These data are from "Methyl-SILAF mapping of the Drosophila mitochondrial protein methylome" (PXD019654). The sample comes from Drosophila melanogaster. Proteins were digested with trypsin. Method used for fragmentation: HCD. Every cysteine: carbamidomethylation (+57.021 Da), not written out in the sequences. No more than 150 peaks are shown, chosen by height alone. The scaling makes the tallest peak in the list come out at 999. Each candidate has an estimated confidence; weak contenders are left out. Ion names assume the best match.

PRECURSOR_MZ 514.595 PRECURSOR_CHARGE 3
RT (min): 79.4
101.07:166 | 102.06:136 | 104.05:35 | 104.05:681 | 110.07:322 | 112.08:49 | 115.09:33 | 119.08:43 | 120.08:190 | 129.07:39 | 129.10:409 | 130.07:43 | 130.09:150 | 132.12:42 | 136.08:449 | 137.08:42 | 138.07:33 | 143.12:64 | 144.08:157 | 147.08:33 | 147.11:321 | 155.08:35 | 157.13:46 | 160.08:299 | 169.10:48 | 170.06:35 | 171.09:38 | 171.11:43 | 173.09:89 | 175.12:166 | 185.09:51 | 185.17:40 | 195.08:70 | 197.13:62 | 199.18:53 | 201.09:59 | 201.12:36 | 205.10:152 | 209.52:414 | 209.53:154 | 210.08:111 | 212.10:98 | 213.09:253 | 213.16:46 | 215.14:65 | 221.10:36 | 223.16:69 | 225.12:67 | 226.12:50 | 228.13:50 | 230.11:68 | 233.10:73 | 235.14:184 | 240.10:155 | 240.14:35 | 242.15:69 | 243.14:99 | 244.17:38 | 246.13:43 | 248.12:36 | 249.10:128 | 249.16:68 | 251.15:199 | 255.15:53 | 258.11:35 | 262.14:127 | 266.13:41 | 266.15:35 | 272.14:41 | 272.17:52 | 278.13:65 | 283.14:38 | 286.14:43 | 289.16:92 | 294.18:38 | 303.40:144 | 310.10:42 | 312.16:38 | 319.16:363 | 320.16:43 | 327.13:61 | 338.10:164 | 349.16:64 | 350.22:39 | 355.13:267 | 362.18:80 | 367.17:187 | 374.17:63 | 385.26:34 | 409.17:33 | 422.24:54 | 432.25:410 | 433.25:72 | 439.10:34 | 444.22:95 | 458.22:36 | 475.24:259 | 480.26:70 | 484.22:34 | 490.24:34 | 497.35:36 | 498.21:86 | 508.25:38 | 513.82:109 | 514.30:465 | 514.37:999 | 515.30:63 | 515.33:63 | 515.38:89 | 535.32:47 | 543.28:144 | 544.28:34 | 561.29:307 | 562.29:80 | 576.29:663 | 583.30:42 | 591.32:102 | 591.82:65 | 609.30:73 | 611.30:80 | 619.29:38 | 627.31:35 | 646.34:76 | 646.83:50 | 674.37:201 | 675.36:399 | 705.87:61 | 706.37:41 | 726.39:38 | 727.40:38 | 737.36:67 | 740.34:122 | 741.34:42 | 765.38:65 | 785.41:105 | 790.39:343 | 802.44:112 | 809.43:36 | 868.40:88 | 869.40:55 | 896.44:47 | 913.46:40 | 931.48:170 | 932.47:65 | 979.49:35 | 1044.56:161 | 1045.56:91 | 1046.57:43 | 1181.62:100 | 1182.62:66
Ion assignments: [(147.11, "y(1)"), (262.14, "y(2)"), (319.16, "y(3)"), (432.25, "y(4)"), (561.29, "y(5)"), (674.37, "y(6)"), (802.44, "y(7)"), (931.48, "y(8)"), (1044.56, "y(9)"), (1181.62, "y(10)"), (591.32, "y(10)^2"), (705.87, "y(12)^2"), (233.10, "b(2)"), (498.21, "b(4)"), (611.30, "b(5)"), (740.34, "b(6)"), (868.40, "b(7)"), (129.10, "y(1)-H2O"), (130.09, "y(1)-NH3"), (543.28, "y(5)-H2O"), (785.41, "y(7)-NH3"), (913.46, "y(8)-H2O"), (646.34, "y(11)-H2O^2"), (205.10, "a(2)"), (583.30, "a(5)"), (286.14, "int(LGD)"), (349.16, "int(TQH-H2O)"), (367.17, "int(TQH)"), (480.26, "int(TQHL)"), (508.25, "int(QHLE)"), (101.07, "imm Q"), (102.06, "imm E"), (104.05, "imm M"), (110.07, "imm H"), (320.16, "y(3) M+1"), (433.25, "y(4) M+1"), (544.28, "y(5)-H2O M+1"), (562.29, "y(5) M+1"), (591.82, "y(10)^2 M+1"), (646.83, "y(11)-H2O^2 M+1"), (706.37, "y(12)^2 M+1"), (741.34, "b(6) M+1"), (869.40, "b(7) M+1"), (932.47, "y(8) M+1"), (1045.56, "y(9) M+1"), (1182.62, "y(10) M+1")]
Hits:
1) MTQHLEQLELGDK	very high, 99%
Elemental formula: C65H108N18O23S
Monoisotopic mass: 1540.7555 Da
Share of listed intensity explained: 37%
Bonds covered: 12 of 12
Order not fixed by the main ion series: none